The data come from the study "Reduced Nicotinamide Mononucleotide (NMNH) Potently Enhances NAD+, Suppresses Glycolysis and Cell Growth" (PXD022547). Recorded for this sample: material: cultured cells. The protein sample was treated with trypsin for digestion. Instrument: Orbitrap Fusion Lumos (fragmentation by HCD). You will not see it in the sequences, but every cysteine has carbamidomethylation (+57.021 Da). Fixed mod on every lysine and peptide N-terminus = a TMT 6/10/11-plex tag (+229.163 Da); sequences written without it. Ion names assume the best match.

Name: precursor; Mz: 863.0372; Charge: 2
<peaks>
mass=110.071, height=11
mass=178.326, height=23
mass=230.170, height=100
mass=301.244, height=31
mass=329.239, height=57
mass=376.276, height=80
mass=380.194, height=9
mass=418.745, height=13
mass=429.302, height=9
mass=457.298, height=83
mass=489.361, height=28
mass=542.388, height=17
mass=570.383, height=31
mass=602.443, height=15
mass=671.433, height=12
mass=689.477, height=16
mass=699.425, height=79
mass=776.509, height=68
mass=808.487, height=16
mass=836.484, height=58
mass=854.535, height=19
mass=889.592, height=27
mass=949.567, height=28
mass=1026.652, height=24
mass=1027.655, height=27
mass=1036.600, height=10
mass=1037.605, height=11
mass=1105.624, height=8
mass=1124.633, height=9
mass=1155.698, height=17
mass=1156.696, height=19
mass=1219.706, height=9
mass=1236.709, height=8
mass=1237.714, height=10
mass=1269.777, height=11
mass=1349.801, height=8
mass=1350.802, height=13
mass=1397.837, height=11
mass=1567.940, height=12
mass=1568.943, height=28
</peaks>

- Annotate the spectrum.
    376.28 y1 +K
  489.36 y2 +I
  602.44 y3 +L
  689.48 y4 +S
  776.51 y5 +S
  889.59 y6 +I
  1026.65 y7 +H
  1155.70 y8 +E
  329.24 b1 +V
  457.30 b2 +Q
  570.38 b3 +I
  699.43 b4 +E
  836.48 b5 +H
  418.75 b5 2+
  949.57 b6 +I
  1036.60 b7 +S
  1236.71 b9 +SL
  1349.80 b10 +I
  1105.62 b8-H2O
  301.24 a1
  429.30 a2
  542.39 a3
  671.43 a4
  808.49 a5
  380.19 internal-IEH
  110.07 imm(H)
  230.17 tag ion
  1027.66 y7 M+1
  1037.61 b7 M+1
  1156.70 y8 M+1
  1237.71 b9 M+1
  1350.80 b10 M+1

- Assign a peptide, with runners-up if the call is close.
  VQIEHISSLIK
Confidence: high
Runners-up: none close

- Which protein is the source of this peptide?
  26S proteasome non-ATPase regulatory subunit 11 (PSMD11, O00231), residues 345 to 355.

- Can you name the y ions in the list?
  y1, y2, y3, y4, y5, y6, y7 and y8.

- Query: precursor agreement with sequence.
  From the calculated m/z, 863.0374, an error of -0.2 ppm follows.